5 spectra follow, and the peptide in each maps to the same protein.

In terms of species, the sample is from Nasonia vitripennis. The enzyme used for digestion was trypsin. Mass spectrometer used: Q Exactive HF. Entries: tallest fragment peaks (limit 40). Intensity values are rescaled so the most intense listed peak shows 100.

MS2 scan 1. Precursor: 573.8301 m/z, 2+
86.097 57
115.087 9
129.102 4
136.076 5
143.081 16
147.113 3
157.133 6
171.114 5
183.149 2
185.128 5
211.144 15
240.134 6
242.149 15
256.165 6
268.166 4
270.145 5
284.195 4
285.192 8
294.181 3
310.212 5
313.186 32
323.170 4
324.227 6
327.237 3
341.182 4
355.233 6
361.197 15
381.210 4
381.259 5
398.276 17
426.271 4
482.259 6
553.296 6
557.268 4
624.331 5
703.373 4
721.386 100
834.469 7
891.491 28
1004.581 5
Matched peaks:
  147.113 y1 +K
  294.181 y2 +F
  381.210 y3 +S
  482.259 y4 +T
  553.296 y5 +A
  624.331 y6 +A
  721.386 y7 +P
  361.197 y7++
  834.469 y8 +L
  891.491 y9 +G
  1004.581 y10 +L
  143.081 b2 +AA
  256.165 b3 +L
  313.186 b4 +G
  426.271 b5 +L
  129.102 y1-H2O
  703.373 y7-H2O
  115.087 a2
  285.192 a4
  398.276 a5
  157.133 internal AL-CO
  171.114 internal LG
  183.149 internal LP-CO
  185.128 internal AL
  211.144 internal LP
  240.134 internal PAA
  242.149 internal ALG
  268.166 internal GLP
  284.195 internal LGL
  341.182 internal PAAT
  355.233 internal ALGL
  86.097 immonium L/I
Proposed sequence: AALGLPAATSFK - very high, 99%

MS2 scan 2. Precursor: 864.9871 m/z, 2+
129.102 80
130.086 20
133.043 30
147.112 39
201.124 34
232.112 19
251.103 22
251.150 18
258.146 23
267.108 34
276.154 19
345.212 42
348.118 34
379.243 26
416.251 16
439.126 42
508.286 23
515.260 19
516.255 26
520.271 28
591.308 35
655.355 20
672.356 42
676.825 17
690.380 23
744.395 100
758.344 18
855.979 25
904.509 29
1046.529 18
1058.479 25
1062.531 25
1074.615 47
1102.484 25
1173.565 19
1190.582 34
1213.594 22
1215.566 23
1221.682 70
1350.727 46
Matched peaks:
  147.112 y1 +K
  520.271 y6
  591.308 y7 +A
  690.380 y8 +V
  904.509 y10 +TL
  1074.615 y12 +GL
  1221.682 y13 +F
  1350.727 y14 +E
  744.395 y15++ +H
  379.243 b3 +KLH
  508.286 b4 +E
  655.355 b5 +F
  129.102 y1-H2O
  130.086 y1-NH3
  201.124 y2-NH3
  855.979 parent-H2O++
  251.150 internal LH
  258.146 internal VAS
  267.108 internal HE
Proposed sequence: KLHEFGLTLVASGGTAK - very high, 99%

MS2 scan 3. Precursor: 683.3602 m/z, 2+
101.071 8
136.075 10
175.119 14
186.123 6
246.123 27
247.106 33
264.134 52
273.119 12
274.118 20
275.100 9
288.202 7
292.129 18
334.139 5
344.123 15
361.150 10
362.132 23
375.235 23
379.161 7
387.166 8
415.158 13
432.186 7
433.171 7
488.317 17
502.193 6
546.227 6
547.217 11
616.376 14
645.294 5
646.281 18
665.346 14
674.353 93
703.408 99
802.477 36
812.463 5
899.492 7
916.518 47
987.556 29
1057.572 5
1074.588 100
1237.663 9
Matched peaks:
  175.119 y1 +R
  288.202 y2 +L
  375.235 y3 +S
  488.317 y4 +L
  616.376 y5 +Q
  703.408 y6 +S
  802.477 y7 +V
  916.518 y8 +N
  987.556 y9 +A
  1074.588 y10 +S
  292.129 b2 +QY
  379.161 b3 +S
  899.492 y8-NH3
  1057.572 y10-NH3
  274.118 b2-H2O
  275.100 b2-NH3
  361.150 b3-H2O
  362.132 b3-NH3
  432.186 b4-H2O
  433.171 b4-NH3
  546.227 b5-H2O
  547.217 b5-NH3
  645.294 b6-H2O
  646.281 b6-NH3
  101.071 a1
  264.134 a2
  674.353 parent-H2O++
  273.119 internal SAN
  136.075 immonium Y
Proposed sequence: QYSANVSQLSLR - very high, 99%

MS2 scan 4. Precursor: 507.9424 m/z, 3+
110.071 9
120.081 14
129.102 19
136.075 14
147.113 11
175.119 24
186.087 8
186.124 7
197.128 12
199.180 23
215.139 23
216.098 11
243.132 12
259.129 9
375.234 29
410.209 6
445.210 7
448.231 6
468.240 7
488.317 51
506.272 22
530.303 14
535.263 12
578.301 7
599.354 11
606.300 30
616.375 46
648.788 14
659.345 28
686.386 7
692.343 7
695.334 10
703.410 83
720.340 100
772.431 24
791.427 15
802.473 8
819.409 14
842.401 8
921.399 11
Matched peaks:
  175.119 y1 +R
  375.234 y3 +SL
  488.317 y4 +L
  616.375 y5 +Q
  703.410 y6 +S
  802.473 y7 +V
  448.231 b3 +RQY
  535.263 b4 +S
  606.300 b5 +A
  720.340 b6 +N
  819.409 b7 +V
  410.209 b7++
  599.354 y5-NH3
  686.386 y6-NH3
  259.129 b4-H2O++
  445.210 b8-NH3++
  578.301 a5
  692.343 a6
  186.087 internal AN
  216.098 internal SQ
  136.075 immonium Y
Proposed sequence: RQYSANVSQLSLR - very high, 99%

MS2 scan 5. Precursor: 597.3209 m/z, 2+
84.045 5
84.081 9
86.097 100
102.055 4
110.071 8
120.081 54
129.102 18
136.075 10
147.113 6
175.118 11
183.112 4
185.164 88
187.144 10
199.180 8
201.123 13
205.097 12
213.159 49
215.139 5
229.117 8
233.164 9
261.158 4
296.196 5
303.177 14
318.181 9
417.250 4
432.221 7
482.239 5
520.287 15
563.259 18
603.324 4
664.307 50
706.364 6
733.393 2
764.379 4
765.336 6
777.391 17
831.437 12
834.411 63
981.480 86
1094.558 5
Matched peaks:
  175.118 y1 +R
  303.177 y2 +Q
  432.221 y3 +E
  563.259 y4 +M
  664.307 y5 +T
  777.391 y6 +L
  834.411 y7 +G
  981.480 y8 +F
  1094.558 y9 +L
  213.159 b2 +VL
  417.250 b4 +FG
  482.239 y8-H2O++
  185.164 a2
  187.144 internal LT-CO
  205.097 internal FG
  215.139 internal LT
  233.164 internal LF-CO
  261.158 internal LF
  318.181 internal LFG
  84.045 immonium E-H2O
  86.097 immonium L/I
  102.055 immonium E
  120.081 immonium F
Proposed sequence: VLFGLTMEQR - very high, 99%

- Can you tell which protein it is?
  Bifunctional purine biosynthesis protein ATIC (100116524, A0A7M7IVY6).

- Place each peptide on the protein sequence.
  KLHEFGLTLVASGGTAK (24-40), RQYSANVSQLSLR (196-208), QYSANVSQLSLR (197-208), AALGLPAATSFK (256-267), VLFGLTMEQR (381-390).

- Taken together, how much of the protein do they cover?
  Together they cover 52 out of 593 residues (9%).